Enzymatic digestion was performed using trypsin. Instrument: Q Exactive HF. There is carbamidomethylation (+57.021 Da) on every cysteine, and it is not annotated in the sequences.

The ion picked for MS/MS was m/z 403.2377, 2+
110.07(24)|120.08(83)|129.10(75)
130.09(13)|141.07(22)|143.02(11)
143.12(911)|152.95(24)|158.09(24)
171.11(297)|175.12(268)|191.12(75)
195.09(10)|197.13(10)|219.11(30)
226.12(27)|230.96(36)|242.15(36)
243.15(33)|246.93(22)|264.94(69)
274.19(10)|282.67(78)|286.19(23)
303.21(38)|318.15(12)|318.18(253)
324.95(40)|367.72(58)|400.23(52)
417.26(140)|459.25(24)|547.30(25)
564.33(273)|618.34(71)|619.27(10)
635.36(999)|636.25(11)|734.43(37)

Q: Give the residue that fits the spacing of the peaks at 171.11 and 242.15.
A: The observed gap, 71.04, agrees with the residue mass of alanine (A), 71.04.

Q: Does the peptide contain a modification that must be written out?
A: No modification to report.

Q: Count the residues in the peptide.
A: The peptide is 7 residues long.

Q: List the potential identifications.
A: AVAFNKR
Certainty: 0.99
Competing matches: none

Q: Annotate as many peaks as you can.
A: 635.36 y5, 143.12 a2, 171.11 b2, 564.33 y4, 175.12 y1, 318.18 y5++, 417.26 y3, 120.08 F immonium, 282.67 y4++, 191.12 int(AF-CO), 618.34 y5-NH3, 367.72 y6++, 400.23 y3-NH3, 303.21 y2, 734.43 y6, 242.15 b3, 243.15 int(NK), 219.11 int(AF), 547.30 y4-NH3, 158.09 y1-NH3, 286.19 y2-NH3

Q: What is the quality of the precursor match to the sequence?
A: From the calculated m/z, 403.2376, an error of +0.3 ppm follows.

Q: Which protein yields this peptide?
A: 5-hydroxymethyl-dUMP N-hydrolase (DNPH1, O43598), residues 108 to 114.

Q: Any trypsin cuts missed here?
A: Missed cleavages: 1; C-terminal to K6.

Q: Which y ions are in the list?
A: y1, y2, y3, y4, y5 and y6.